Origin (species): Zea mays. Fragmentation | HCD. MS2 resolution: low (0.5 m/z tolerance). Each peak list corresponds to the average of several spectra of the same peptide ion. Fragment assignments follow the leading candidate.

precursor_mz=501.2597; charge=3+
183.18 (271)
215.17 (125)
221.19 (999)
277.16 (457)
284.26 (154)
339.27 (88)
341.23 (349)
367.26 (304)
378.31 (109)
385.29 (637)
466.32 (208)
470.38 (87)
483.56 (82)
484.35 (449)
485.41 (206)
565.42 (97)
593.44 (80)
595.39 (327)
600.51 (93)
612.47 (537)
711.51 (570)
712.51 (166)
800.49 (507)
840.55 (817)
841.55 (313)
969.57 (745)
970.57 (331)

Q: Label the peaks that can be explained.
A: 385.29 is y(3) +HTK | 484.35 is y(4) +V | 612.47 is y(5) +Q | 711.51 is y(6) +V | 840.55 is y(7) +E | 969.57 is y(8) +E | 466.32 is y(4)-H2O | 595.39 is y(5)-NH3 | 600.51 is y(10)-H2O++ | 712.51 is y(6) 13C | 841.55 is y(7) 13C | 970.57 is y(8) 13C

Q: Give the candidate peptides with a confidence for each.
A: GNLTFEEVQVHTK [very high, 99%]

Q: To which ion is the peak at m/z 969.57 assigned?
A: The peak at m/z 969.57 is assigned to y(8), which represents the last 8 residues (EEVQVHTK), charge 1+.

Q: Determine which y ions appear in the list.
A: y3, y4, y5, y6, y7 and y8.